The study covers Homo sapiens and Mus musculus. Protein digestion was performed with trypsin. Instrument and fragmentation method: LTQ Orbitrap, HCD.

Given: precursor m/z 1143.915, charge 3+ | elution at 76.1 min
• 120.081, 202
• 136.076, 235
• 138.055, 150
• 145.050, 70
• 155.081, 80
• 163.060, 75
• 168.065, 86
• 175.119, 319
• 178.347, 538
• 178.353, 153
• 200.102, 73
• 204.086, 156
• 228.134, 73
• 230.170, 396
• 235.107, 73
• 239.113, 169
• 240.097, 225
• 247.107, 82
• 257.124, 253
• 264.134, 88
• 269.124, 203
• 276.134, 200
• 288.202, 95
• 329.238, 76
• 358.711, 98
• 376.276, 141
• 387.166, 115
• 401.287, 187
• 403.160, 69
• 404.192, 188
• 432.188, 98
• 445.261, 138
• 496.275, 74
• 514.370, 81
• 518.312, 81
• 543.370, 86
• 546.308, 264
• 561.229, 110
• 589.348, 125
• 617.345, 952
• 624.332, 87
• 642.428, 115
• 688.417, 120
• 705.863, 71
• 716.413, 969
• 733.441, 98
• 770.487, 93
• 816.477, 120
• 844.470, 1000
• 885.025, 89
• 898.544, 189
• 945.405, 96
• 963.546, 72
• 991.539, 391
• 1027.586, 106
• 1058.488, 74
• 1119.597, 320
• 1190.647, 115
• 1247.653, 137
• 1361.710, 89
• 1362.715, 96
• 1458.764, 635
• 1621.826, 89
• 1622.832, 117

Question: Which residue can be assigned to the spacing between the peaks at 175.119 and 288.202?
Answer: The spacing comes out at 113.083. That corresponds to leucine or isoleucine (L/I), residue mass 113.084.

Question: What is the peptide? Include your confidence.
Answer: (+229.16)-SQTAVQFQQYAAQQYPGNYEQQQILIR
Certainty: very high
Alternative assignments: none in contention

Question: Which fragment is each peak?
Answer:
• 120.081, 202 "Imm-F"
• 136.076, 235 "Imm-Y"
• 138.055, 150 "unknown"
• 145.050, 70 "unknown"
• 155.081, 80 "internal PG"
• 163.060, 75 "unknown"
• 168.065, 86 "unknown"
• 175.119, 319 "y1"
• 178.347, 538 "unknown"
• 178.353, 153 "unknown"
• 200.102, 73 "internal AQ"
• 204.086, 156 "unknown"
• 228.134, 73 "internal VQ"
• 230.170, 396 "whole tag"
• 235.107, 73 "internal YA"
• 239.113, 169 "unknown"
• 240.097, 225 "unknown"
• 247.107, 82 "unknown"
• 257.124, 253 "internal QQ"
• 264.134, 88 "unknown"
• 269.124, 203 "internal PGN"
• 276.134, 200 "internal QF"
• 288.202, 95 "y2"
• 329.238, 76 "unknown"
• 358.711, 98 "unknown"
• 376.276, 141 "unknown"
• 387.166, 115 "unknown"
• 401.287, 187 "y3"
• 403.160, 69 "unknown"
• 404.192, 188 "internal QFQ"
• 432.188, 98 "internal YPGN"
• 445.261, 138 "b2"
• 496.275, 74 "unknown"
• 514.370, 81 "y4"
• 518.312, 81 "a3"
• 543.370, 86 "unknown"
• 546.308, 264 "b3"
• 561.229, 110 "internal PGNYE"
• 589.348, 125 "a4"
• 617.345, 952 "b4"
• 624.332, 87 "unknown"
• 642.428, 115 "y5"
• 688.417, 120 "a5"
• 705.863, 71 "unknown"
• 716.413, 969 "b5"
• 733.441, 98 "unknown"
• 770.487, 93 "y6"
• 816.477, 120 "a6"
• 844.470, 1000 "b6"
• 885.025, 89 "unknown"
• 898.544, 189 "y7"
• 945.405, 96 "unknown"
• 963.546, 72 "a7"
• 991.539, 391 "b7"
• 1027.586, 106 "y8"
• 1058.488, 74 "unknown"
• 1119.597, 320 "b8"
• 1190.647, 115 "y9"
• 1247.653, 137 "b9"
• 1361.710, 89 "y11"
• 1362.715, 96 "y11 13C"
• 1458.764, 635 "y12"
• 1621.826, 89 "y13"
• 1622.832, 117 "y13 13C"

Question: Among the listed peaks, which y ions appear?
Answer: y1, y2, y3, y4, y5, y6, y7, y8, y9, y11, y12 and y13.